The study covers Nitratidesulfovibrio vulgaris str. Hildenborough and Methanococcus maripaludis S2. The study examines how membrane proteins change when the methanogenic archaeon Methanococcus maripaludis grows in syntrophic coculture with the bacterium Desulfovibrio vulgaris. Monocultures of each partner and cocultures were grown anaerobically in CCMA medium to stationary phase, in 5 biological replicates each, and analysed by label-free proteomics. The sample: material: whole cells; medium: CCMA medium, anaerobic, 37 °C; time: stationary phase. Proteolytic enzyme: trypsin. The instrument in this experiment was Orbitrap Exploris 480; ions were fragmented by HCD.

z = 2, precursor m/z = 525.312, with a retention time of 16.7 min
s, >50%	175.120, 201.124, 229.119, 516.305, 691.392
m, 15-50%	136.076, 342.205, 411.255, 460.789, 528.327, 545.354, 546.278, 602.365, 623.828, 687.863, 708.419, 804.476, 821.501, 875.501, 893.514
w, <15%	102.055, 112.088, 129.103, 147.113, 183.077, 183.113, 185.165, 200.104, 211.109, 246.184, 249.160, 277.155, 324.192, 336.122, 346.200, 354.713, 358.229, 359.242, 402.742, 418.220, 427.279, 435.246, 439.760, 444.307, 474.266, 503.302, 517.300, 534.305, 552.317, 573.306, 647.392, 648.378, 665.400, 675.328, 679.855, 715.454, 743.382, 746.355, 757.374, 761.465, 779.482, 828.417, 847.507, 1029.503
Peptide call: EVIYTLRR
How sure: high
Runners-up: none close
Molecular formula: C47H80N14O13; Theoretical neutral mass: 1048.6029 Da; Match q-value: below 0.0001; Neutral mass: 1048.609 Da; Order not fixed by the main ion series: L6-R7
Identified fragments:
a1: 102.055
imm R-NH3: 112.088
imm Y: 136.076
y1: 175.120
a2: 201.124
b2-H2O: 211.109
b2: 229.119
IY-CO internal: 249.160
IY internal: 277.155
b3-H2O: 324.192
b3: 342.205
y5-NH3++: 346.200
y5++: 354.713
y6-NH3++: 402.742
y6++: 411.255
y3-NH3: 427.279
y3: 444.307
y7++: 460.789
parent-H2O++: 516.305
y4-NH3: 528.327
YTLR internal: 534.305
y4: 545.354
y5-NH3: 691.392
y5: 708.419
y6-NH3: 804.476
y6: 821.501
a7: 847.507
b7: 875.501
Looks chimeric with: GDYIKDIAR (2+), giving b3 336.122, y3 359.242, y4 474.266, y5 602.365, y6 715.454